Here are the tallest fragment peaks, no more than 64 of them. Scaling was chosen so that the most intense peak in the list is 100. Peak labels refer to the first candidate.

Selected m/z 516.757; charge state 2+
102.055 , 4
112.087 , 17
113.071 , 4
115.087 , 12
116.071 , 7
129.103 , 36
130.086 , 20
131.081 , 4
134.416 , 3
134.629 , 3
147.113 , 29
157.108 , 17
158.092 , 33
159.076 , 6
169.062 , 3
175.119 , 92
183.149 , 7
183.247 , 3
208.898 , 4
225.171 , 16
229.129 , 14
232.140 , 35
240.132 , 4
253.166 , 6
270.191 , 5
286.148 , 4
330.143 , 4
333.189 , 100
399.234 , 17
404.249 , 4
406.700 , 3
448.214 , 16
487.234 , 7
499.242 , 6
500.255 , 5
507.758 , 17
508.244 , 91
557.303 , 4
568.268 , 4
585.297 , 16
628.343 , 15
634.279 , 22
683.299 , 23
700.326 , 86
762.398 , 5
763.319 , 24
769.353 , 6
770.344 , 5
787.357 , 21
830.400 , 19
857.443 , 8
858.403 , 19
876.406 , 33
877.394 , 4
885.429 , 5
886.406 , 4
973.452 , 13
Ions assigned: 175.119 y1 +R, 333.189 y3 +SA, 448.214 y4 +D, 634.279 y6 +GE, 763.319 y7 +E, 876.406 y8 +L, 270.191 b2 +RL, 399.234 b3 +E, 585.297 b5 +GE, 700.326 b6 +D, 787.357 b7 +S, 858.403 b8 +A, 157.108 y1-H2O, 158.092 y1-NH3, 229.129 y2-NH3, 253.166 b2-NH3, 568.268 b5-NH3, 683.299 b6-NH3, 769.353 b7-H2O, 557.303 a5, 830.400 a8, 508.244 precursor-NH3^2, 131.081 internal-SA-CO, 159.076 internal-SA, 102.055 imm(E), 112.087 imm(R-NH3)
Peptide call: RLEGEDSAR
Conf.: firm, 99%
Modified residues: none
Chemical formula: C40H69N15O17
Backbone bonds with an ion: 7 of 8
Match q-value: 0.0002
Organism: Homo sapiens
Precursor neutral mass: 1031.499 Da

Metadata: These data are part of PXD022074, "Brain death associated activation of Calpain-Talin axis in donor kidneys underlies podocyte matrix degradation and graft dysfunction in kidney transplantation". organism=Homo sapiens. The sample: run type: fraction series; material: kidney cortex biopsy, pooled; fraction: gel slice 12. Digestion: trypsin. The mass spectrometer was Q Exactive HF.